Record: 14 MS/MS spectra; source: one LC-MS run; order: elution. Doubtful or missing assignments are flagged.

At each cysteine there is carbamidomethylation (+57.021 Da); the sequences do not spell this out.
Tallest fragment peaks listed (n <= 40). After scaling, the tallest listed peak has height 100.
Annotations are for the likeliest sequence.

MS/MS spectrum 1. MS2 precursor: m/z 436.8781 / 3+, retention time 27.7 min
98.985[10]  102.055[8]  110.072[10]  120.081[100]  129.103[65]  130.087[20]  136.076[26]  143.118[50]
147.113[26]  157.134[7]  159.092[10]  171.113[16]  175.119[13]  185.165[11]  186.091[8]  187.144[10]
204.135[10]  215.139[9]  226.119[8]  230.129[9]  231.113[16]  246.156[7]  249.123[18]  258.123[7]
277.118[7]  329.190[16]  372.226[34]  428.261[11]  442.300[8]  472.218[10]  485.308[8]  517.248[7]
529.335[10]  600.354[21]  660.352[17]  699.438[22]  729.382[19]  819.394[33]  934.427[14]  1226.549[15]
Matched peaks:
imm F: 120.081
y1-H2O: 129.103
y6: 819.394
y1: 147.113
y1-NH3: 130.087
y7: 934.427
imm W: 159.092
b4-H2O: 472.218
imm E: 102.055
y8++: 517.248
b2-H2O: 258.123
Putative peptide: QFVDDKENWK
ID confidence: fairly confident, 90%

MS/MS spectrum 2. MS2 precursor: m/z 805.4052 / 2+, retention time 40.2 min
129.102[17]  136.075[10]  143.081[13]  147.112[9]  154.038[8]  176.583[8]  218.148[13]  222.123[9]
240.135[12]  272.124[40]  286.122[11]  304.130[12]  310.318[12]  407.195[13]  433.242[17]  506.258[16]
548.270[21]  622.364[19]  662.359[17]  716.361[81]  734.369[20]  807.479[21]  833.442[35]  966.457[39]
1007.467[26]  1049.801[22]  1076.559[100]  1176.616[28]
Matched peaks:
y12: 1076.559
y8-H2O: 716.361
b3: 272.124
y9: 833.442
y8: 734.369
y1-H2O: 129.102
internal-YVSG: 407.195
y2: 218.148
b2: 143.081
imm Y: 136.075
y1: 147.112
Putative peptide: AAEYVSGVVTGATEGAK
ID confidence: fairly confident, 90%

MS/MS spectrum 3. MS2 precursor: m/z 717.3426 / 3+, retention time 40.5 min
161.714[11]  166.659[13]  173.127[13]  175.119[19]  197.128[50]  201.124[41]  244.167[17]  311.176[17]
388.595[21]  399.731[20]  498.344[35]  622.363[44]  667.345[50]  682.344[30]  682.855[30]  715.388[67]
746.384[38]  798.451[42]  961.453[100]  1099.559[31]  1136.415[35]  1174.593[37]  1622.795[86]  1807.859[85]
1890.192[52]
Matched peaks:
y16++: 961.453
y13: 1622.795
y15: 1807.859
internal-PV: 197.128
y7: 798.451
a2: 201.124
y9: 1099.559
y11++: 682.344
y7++: 399.731
y1: 175.119
Putative peptide: VENGQCVYTWDSPSPVRR
ID confidence: fairly confident, 90%

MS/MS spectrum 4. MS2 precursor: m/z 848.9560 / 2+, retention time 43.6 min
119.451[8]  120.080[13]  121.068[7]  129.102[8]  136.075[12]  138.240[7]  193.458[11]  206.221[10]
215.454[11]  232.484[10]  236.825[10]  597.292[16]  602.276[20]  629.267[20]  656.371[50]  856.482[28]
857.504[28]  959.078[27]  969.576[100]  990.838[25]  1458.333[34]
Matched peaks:
y9: 969.576
y6: 656.371
y8: 856.482
b5: 629.267
imm Y: 136.075
Putative peptide: YVNDHVISIPVSPTR
ID confidence: fairly confident, 90%

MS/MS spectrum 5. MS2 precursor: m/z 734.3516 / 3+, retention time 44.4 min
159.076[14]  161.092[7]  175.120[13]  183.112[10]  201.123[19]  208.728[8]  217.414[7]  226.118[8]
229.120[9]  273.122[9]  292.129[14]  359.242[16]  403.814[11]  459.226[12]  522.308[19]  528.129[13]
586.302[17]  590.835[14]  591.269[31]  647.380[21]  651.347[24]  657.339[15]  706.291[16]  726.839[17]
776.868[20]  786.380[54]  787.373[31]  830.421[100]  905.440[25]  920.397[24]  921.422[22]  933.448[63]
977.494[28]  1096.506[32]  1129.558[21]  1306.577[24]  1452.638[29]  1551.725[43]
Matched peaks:
y7: 830.421
b9: 933.448
b8: 786.380
b10: 1096.506
y8: 977.494
y2-NH3: 201.123
b6: 586.302
b7: 657.339
Putative peptide: RAGDSVAEFYQFPEEEKAK
ID confidence: fairly confident, 90%

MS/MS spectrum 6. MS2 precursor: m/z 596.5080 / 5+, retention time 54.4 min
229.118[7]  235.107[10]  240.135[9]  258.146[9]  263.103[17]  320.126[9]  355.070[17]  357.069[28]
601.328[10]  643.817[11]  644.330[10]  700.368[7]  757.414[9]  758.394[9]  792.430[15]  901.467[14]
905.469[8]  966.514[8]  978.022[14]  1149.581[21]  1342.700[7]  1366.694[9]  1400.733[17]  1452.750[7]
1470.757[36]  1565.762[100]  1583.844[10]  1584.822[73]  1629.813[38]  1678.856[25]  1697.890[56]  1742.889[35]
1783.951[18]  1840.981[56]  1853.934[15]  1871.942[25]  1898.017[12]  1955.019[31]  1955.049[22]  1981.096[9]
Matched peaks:
y14: 1629.813
y15: 1742.889
y16: 1871.942
y12: 1400.733
y16-H2O: 1853.934
y10++: 601.328
y13++: 758.394
Putative peptide: KKNVEM[+15.9949]TFIEINDAQHAFVRDELSK
ID confidence: fairly confident, 90%

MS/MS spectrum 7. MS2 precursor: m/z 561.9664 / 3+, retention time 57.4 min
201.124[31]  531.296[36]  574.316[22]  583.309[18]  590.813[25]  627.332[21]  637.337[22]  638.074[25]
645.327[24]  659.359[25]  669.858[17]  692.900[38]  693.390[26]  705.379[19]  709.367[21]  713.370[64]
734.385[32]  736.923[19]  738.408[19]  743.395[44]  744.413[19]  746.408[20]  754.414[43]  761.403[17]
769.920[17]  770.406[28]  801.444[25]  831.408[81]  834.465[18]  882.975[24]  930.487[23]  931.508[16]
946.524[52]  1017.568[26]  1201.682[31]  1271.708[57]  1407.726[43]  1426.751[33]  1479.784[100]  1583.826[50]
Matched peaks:
y6: 831.408
b7: 754.414
y4: 531.296
y7: 930.487
b6-H2O: 637.337
y5-H2O: 627.332
Putative peptide: KNLPDSVVWNPWTK
ID confidence: fairly confident, 90%

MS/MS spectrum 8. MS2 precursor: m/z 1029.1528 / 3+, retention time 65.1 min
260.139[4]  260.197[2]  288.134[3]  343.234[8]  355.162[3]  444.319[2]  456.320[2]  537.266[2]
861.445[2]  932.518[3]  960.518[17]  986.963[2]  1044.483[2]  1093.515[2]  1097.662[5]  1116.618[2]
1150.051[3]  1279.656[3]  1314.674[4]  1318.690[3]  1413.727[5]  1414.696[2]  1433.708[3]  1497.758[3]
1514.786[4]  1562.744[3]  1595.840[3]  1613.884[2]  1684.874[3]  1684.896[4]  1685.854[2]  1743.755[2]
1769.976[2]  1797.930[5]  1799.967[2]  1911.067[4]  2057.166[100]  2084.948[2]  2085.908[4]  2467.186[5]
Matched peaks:
y3: 343.234
a2: 260.139
y19: 2085.908
y14: 1562.744
y13: 1433.708
y12: 1318.690
b2: 288.134
y10: 1116.618
y4: 456.320
Putative peptide: TWDNTGLLVDSSSFEDSDSETNTKLPVK
ID confidence: fairly confident, 90%
Probably mixed in: YIREGEIVPQEVTVALLK, 2+, precursor 1029.09. Ions: y2 260.197, y4 444.319, b7 861.445, b8 960.518, b11 1314.674, b12 1413.727, b13 1514.786, b15 1684.896, b17 1911.067

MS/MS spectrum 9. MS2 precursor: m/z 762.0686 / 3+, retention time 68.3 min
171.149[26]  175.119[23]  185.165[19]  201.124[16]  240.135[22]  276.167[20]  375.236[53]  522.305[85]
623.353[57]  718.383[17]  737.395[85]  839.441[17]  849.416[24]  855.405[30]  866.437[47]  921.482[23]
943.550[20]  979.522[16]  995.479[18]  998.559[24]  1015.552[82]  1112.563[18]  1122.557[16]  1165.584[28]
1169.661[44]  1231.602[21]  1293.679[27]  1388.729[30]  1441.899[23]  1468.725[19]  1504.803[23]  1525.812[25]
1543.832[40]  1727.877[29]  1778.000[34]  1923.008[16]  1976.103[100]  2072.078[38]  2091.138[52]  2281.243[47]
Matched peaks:
y10: 1015.552
y19: 2072.078
y1: 175.119
a2: 185.165
y7: 718.383
Putative peptide: VIAEDFFYGKVPSINATVASR
ID confidence: tentative, 60%

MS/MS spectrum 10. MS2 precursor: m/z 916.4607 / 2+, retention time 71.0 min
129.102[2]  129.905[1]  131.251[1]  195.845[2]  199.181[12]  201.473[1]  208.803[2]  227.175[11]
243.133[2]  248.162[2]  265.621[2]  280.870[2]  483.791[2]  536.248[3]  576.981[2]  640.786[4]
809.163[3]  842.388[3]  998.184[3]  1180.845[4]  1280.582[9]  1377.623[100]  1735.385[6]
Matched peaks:
y11: 1377.623
a2: 199.181
b2: 227.175
y10: 1280.582
y10++: 640.786
y4: 536.248
y1-H2O: 129.102
internal-LE: 243.133
y2: 248.162
Putative peptide: LLIDPPFLEEECQTK
ID confidence: fairly confident, 90%

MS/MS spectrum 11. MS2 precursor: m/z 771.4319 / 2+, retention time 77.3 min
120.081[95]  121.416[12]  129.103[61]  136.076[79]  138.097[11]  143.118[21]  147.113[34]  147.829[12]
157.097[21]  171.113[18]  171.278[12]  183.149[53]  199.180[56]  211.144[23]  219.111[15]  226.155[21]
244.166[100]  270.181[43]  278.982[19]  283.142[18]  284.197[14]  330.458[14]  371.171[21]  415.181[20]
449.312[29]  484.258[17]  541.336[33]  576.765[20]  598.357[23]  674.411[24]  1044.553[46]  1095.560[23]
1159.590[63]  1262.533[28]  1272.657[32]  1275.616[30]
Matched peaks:
y2: 244.166
imm F: 120.081
y11: 1159.590
a2: 129.103
internal-IP-CO: 183.149
b3: 270.181
y1: 147.113
y5: 541.336
internal-IP: 211.144
y6: 598.357
b2: 157.097
y2-H2O: 226.155
internal-GI-CO: 143.118
internal-LDAD: 415.181
internal-GI: 171.113
internal-GIL: 284.197
Putative peptide: VGILDADIFGPSIPK
ID confidence: confident, 99%

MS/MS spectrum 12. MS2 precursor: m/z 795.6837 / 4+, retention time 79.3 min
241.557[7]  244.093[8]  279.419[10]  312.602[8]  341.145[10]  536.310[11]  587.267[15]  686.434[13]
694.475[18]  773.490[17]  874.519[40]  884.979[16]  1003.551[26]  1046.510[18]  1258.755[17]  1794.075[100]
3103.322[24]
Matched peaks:
y16: 1794.075
b8: 1046.510
y7: 773.490
y11: 1258.755
y12++: 686.434
internal-PPLDL: 536.310
internal-PNE: 341.145
internal-NE: 244.093
Putative peptide: EKFINWNNPNEPPLDLPFKLPTTTIIK
ID confidence: tentative, 60%

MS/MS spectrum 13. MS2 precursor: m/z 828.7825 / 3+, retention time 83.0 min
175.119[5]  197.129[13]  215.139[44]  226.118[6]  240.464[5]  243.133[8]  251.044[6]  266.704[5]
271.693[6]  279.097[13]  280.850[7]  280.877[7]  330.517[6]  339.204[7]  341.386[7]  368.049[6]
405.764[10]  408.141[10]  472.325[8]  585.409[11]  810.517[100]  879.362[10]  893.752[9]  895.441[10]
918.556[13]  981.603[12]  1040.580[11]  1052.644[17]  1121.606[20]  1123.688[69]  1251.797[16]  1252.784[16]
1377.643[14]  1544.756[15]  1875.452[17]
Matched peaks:
y7: 810.517
y10: 1123.688
a2: 215.139
y19++: 1121.606
y9: 1052.644
y11: 1251.797
internal-YD: 279.097
y5: 585.409
internal-YDE: 408.141
y7++: 405.764
b2: 243.133
y4: 472.325
internal-LPQ: 339.204
internal-PQ: 226.118
y1: 175.119
Putative peptide: EIYDELNDQLKAELPQLIALR
ID confidence: fairly confident, 90%

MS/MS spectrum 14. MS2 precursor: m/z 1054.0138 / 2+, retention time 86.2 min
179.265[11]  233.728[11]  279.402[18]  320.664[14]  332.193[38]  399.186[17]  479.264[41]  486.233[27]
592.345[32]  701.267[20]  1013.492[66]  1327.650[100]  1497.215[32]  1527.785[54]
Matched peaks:
y11: 1327.650
y8: 1013.492
y4: 479.264
y3: 332.193
y5: 592.345
b4-H2O: 399.186
Putative peptide: LSDTYSLSNIYEELFGQK
ID confidence: fairly confident, 90%

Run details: Species sampled: Candida albicans. Glass-bead lysis, then 12% SDS-PAGE with 8 gel fractions per lane and in-gel tryptic digestion. C18 nanoLC with a 92 min gradient on a Q Exactive, DDA top-10 HCD. Reinjections used exclusion lists of the most abundant peptides. Recorded for this sample: strain: T0; genotype: wild type; material: cells; medium: YPD; time: exponential phase (OD 1.0-1.5). Protein cleavage by trypsin. The measurements were made on Q Exactive.